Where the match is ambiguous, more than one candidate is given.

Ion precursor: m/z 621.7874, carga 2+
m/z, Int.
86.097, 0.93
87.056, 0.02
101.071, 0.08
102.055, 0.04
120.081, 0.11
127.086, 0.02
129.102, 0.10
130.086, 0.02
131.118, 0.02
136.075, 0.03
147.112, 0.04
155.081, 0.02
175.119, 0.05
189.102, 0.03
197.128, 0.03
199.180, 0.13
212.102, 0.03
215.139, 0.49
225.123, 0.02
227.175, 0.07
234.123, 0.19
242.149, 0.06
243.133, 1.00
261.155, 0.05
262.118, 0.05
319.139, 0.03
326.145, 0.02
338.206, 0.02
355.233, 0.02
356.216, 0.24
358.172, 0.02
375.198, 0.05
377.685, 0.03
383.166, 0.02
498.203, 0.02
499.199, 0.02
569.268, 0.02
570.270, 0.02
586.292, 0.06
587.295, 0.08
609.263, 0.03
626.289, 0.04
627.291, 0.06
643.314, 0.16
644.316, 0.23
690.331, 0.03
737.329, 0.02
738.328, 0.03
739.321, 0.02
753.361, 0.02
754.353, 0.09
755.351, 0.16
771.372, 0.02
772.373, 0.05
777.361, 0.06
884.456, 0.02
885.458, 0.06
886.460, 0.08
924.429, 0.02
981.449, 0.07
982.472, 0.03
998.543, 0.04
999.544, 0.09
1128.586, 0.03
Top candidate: [+57.0215]-GFGFSGSSFHR
Reliability: 0.35
Other contenders: none of these (prob. 0.65)
Observed mass: 1241.560 Da
Fragment matches: a1 (87.056) | Imm-F (120.081) | y1 (175.119) | a2 (234.123) | b2 (262.118) | b3 (319.139) | y6 (690.331) | y7 (777.361) | y8 (924.429) | y9 (981.449)

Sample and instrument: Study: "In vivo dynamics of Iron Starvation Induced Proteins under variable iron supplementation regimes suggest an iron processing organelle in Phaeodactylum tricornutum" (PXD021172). Derived from Phaeodactylum tricornutum. Conditions of this sample: material: cells. For digestion, trypsin was used. The data come from Q Exactive Plus.